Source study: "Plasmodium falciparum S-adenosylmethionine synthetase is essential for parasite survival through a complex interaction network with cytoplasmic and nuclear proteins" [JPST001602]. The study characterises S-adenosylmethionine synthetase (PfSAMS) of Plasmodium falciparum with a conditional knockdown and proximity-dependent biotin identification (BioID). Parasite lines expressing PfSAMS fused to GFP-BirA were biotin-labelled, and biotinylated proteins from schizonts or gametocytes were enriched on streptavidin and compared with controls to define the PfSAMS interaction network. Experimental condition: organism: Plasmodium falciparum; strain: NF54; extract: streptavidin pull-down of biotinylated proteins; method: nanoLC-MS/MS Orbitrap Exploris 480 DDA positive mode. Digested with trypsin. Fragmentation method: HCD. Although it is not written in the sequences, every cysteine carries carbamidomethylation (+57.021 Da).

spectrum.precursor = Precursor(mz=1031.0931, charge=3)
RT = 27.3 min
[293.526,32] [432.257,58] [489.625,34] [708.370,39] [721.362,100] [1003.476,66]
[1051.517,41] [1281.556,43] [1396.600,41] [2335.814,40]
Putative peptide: HVEQNIQEDDNDEEDDDDIDFEGLSR
Confidence: weak, 60%
Other possibilities: other [weak, 40%]
Annotated peaks:
m/z 432.26: y4+
m/z 708.37: y6+ +FE
m/z 1051.52: y9+ +DID
m/z 1281.56: y11+ +DD
m/z 1396.60: y12+ +D
m/z 721.36: b6+